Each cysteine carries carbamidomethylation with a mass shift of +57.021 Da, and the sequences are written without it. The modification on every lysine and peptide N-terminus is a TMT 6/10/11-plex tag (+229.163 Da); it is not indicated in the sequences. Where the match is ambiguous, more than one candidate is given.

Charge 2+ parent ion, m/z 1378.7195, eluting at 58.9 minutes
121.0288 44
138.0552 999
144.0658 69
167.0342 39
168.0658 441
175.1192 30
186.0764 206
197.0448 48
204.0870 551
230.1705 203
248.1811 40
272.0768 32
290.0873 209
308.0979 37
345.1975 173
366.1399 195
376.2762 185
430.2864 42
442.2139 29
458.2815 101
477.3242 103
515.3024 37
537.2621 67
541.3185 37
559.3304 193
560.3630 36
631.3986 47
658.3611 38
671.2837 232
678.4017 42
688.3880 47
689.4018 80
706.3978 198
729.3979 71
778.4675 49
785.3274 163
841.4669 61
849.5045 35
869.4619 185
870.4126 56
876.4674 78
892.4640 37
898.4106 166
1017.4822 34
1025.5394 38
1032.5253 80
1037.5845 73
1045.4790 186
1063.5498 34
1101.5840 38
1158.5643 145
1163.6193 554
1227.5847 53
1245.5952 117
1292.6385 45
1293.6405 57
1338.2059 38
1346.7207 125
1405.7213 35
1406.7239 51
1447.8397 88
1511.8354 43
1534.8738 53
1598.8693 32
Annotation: 376.2762 [y1]; 477.3242 [y2]; 1101.5840 [y8]; 1511.8354 [y12]; 1598.8693 [y13]; 442.2139 [b2]; 671.2837 [b4]; 785.3274 [b5]; 898.4106 [b6]; 1045.4790 [b7]; 1158.5643 [b8]; 1245.5952 [b9]; 560.3630 [y3-CH4SO]; 631.3986 [y4-CH4SO]; 778.4675 [y5-CH4SO]; 849.5045 [y6-CH4SO]; 1037.5845 [y8-CH4SO]; 1447.8397 [y12-CH4SO]; 1534.8738 [y13-CH4SO]; 1227.5847 [b9-H2O]; 870.4126 [a6]; 1017.4822 [a7]; 1346.7207 [prec-CH4SO²⁺]; 230.1705 [whole tag]
Putative IDs:
* N[-17.0265]DNDNIFLSPLSISTAFAM[+15.9949]TK: 0.55
* NDN[-17.0265]DNIFLSPLSISTAFAM[+15.9949]TK: 0.15
Observed mass: 2755.424 Da

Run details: Organism: Mus musculus. Sample conditions: strain: NOD; fraction: HiRIEF fraction 02. Protease for the digest: trypsin. Acquisition details: instrument Q Exactive HF, fragmentation HCD.